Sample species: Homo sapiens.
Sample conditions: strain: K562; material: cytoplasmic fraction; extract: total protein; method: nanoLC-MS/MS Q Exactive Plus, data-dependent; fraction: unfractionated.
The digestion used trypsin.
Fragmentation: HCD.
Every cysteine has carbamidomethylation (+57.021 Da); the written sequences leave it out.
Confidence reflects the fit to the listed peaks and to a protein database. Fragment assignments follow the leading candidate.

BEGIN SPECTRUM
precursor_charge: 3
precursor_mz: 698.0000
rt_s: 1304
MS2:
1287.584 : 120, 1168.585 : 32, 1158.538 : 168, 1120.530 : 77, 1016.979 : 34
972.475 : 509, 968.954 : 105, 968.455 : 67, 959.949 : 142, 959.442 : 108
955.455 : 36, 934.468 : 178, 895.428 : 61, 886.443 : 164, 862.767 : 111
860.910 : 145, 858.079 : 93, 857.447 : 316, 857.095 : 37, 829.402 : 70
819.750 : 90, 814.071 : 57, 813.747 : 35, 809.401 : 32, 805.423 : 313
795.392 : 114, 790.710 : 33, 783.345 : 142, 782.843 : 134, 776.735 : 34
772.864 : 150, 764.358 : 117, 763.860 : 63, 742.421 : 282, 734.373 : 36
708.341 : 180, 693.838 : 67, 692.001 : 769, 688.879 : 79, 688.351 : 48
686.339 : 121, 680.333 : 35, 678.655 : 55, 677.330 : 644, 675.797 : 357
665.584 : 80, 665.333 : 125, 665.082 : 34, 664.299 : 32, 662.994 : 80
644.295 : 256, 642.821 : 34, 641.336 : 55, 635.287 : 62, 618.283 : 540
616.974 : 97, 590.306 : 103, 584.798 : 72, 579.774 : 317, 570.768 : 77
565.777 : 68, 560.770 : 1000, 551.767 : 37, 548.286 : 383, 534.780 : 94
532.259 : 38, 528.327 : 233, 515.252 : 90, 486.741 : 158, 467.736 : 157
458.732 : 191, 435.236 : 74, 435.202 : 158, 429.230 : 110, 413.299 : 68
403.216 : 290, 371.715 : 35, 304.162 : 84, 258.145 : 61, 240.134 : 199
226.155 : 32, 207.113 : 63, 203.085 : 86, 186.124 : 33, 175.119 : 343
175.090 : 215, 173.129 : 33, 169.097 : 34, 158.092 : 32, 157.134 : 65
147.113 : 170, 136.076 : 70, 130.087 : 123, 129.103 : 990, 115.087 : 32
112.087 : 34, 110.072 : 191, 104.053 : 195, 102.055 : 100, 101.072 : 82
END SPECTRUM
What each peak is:
mz,ion
175.119,y1
304.162,y2
435.202,y3
548.286,y4
677.330,y5
805.423,y6
403.216,y6²⁺
934.468,y7
467.736,y7²⁺
532.259,y8²⁺
1120.530,y9
560.770,y9²⁺
618.283,y10²⁺
675.797,y11²⁺
782.843,y13²⁺
968.455,y16²⁺
413.299,b3
528.327,b4
742.421,b6
371.715,b6²⁺
857.447,b7
429.230,b7²⁺
972.475,b8
486.741,b8²⁺
515.252,b9²⁺
1158.538,b10
579.774,b10²⁺
1287.584,b11
644.295,b11²⁺
708.341,b12²⁺
772.864,b13²⁺
829.402,b14²⁺
959.442,b16²⁺
158.092,y1-NH3
458.732,y7-H2O²⁺
551.767,y9-H2O²⁺
955.455,b8-NH3
570.768,b10-H2O²⁺
635.287,b11-H2O²⁺
763.860,b13-H2O²⁺
692.001,precursor-H2O³⁺
240.134,internal EK-H2O
258.145,internal EK
102.055,imm. E
104.053,imm. M
112.087,imm. R-NH3
783.345,y13²⁺ 13C
959.949,b16²⁺ 13C
968.954,y16²⁺ 13C
Possible sequences:
  RKKDVDDDGEEKELMER	fairly confident
Mods: none
Monoisotopic mass: 2090.9902 Da
Observed mass: 2090.978 Da
Order not shown by the fragments: V5-D6